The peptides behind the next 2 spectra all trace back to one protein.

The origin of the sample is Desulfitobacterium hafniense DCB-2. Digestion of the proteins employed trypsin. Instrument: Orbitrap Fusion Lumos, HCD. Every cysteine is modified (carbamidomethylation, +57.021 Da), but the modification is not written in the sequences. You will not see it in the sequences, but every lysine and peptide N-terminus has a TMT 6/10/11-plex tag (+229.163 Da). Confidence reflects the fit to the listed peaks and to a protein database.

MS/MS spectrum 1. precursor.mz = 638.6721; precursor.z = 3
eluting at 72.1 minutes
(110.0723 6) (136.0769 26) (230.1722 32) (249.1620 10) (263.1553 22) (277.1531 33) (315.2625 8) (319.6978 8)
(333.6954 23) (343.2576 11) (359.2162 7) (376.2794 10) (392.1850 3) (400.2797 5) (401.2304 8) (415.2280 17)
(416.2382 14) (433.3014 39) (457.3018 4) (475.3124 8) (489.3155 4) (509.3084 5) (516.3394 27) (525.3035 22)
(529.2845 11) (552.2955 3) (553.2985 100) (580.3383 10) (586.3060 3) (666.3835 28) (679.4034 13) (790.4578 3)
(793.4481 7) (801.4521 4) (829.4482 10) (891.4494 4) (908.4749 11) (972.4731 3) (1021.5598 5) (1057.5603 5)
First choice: EGHIYLDNYM(ox)GK
Assignment confidence: 99%
What each peak is:
110.0723,immonium H
136.0769,immonium Y
230.1722,whole tag
277.1531,b3++
333.6954,b4++
359.2162,b1
376.2794,y1
392.1850,internal-YLD
415.2280,b5++
416.2382,b2
433.3014,y2
516.3394,y3-CH4SO
525.3035,a3
529.2845,b7++
553.2985,b3
580.3383,y3
586.3060,b8++
666.3835,b4
679.4034,y4-CH4SO
793.4481,y5-CH4SO
801.4521,a5
829.4482,b5
908.4749,y6-CH4SO
972.4731,y6
1021.5598,y7-CH4SO
1057.5603,b7

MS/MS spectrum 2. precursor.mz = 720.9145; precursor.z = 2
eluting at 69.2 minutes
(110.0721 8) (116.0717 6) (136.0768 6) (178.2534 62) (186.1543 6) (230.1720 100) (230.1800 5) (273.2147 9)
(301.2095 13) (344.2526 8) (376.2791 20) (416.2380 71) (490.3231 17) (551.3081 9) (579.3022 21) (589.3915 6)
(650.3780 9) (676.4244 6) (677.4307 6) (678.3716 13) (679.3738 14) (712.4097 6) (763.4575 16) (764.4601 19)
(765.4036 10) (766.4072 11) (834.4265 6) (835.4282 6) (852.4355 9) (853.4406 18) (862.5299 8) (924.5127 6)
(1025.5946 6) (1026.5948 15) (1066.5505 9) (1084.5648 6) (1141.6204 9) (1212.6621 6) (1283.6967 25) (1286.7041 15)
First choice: ADYVSSVNK
Assignment confidence: 99%
What each peak is:
136.0768,immonium Y
230.1720,whole tag
273.2147,a1
301.2095,b1
376.2791,y1
416.2380,b2
490.3231,y2
551.3081,a3
579.3022,b3
589.3915,y3
650.3780,a4
676.4244,y4
678.3716,b4
763.4575,y5
765.4036,b5
834.4265,b6-H2O
835.4282,b6-H2O iso1
852.4355,b6
862.5299,y6
1025.5946,y7

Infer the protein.
Uncharacterized protein (Dhaf_2923, B8FYM3).

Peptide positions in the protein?
ADYVSSVNK (340-348), EGHIYLDNYMGK (379-390).

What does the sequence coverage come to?
They cover 21 of 415 residues (5%).